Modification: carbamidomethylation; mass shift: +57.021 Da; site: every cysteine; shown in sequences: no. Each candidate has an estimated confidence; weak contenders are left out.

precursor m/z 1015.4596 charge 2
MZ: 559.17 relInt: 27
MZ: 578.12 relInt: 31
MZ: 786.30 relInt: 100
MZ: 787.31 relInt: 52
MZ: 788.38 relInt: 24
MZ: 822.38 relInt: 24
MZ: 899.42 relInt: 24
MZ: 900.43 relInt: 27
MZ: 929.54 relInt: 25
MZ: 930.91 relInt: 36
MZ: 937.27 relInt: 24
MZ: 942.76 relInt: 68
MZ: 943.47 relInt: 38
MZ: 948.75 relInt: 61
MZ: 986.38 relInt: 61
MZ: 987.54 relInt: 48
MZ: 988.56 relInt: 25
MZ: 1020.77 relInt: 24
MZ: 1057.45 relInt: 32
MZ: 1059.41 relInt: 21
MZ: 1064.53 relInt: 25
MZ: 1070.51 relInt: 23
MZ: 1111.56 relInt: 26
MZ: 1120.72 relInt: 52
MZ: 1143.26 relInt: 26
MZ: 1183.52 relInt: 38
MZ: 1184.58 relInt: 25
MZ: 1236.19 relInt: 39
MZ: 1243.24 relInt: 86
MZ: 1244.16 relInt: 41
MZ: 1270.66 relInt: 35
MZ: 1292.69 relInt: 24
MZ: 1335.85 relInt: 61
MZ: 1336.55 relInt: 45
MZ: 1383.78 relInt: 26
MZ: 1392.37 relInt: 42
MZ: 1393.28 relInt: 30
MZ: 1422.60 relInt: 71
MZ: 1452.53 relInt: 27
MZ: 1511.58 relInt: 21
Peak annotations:
578.12  y4+
1452.53  b13+
937.27  b8-NH3+
1059.41  y9-NH3+
Best hit: NFELAFTMAENLANCER (confidence 0.60) or another sequence or form (confidence 0.40)
Precursor neutral mass: 2028.905 Da

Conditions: Digestion was done with trypsin. Precursor fragmentation: CID. Expect fragment mass errors of up to 0.5 m/z.